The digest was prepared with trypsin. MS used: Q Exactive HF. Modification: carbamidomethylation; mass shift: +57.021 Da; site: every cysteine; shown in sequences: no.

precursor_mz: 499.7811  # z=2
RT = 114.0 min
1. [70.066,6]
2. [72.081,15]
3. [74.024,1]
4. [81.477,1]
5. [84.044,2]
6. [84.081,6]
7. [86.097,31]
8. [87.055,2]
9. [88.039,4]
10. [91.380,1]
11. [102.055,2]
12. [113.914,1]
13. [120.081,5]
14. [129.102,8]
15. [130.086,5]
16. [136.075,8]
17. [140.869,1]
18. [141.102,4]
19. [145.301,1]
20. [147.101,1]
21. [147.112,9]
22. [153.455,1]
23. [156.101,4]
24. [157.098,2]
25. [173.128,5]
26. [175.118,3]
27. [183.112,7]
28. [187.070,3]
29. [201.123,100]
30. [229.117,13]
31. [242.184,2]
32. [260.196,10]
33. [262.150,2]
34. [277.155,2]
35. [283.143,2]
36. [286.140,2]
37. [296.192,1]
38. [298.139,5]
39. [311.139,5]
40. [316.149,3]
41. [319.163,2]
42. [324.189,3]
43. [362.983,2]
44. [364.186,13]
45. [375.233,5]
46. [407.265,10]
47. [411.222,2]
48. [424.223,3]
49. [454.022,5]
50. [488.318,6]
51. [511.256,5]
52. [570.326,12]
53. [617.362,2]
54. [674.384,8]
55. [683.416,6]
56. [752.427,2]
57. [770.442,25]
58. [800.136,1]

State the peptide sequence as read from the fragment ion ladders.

Since the precursor at m/z 499.7811 has charge 2+, its neutral mass is 997.548 Da.

y series, read from the C-terminus, beginning at water plus a proton (19.018):
y1 147.112: +128.094 = K
y2 260.196: +113.084 = L/I
y3 407.265: +147.069 = F
y4 570.326: +163.061 = Y
y5 683.416: +113.090 = L/I
y6 770.442: +87.026 = S
What remains between the final y ion and the whole peptide (MH+)? 228.11 = possibly D + L/I, or E + V, or M + P (order not shown)

Series: b; read from: N-terminus; start: a proton (1.007):
b2 229.117: +228.110 = possibly D + L/I, or E + V, or M + P (order not shown)
b3 316.149: +87.032 = S

Result: [228.110]SLYFLK, incomplete where a mass is shown. Any L could be I.

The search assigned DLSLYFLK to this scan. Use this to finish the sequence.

228.110: DL, 228.111 by calculation
The whole peptide comes to 997.548 Da, against 997.548 measured.

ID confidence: confident
Peak assignments: {"147.112": "y1", "260.196": "y2", "407.265": "y3", "570.326": "y4", "683.416": "y5", "770.442": "y6", "229.117": "b2", "316.149": "b3", "129.102": "y1-H2O", "130.086": "y1-NH3", "242.184": "y2-H2O", "277.155": "y4-NH3^2", "752.427": "y6-H2O", "298.139": "b3-H2O", "411.222": "b4-H2O", "88.039": "a1", "201.123": "a2", "283.143": "int(YF-CO)", "311.139": "int(YF)", "364.186": "int(SLY)", "424.223": "int(LYF)", "511.256": "int(SLYF)", "84.081": "immonium K-NH3", "86.097": "immonium L/I", "120.081": "immonium F", "136.075": "immonium Y"}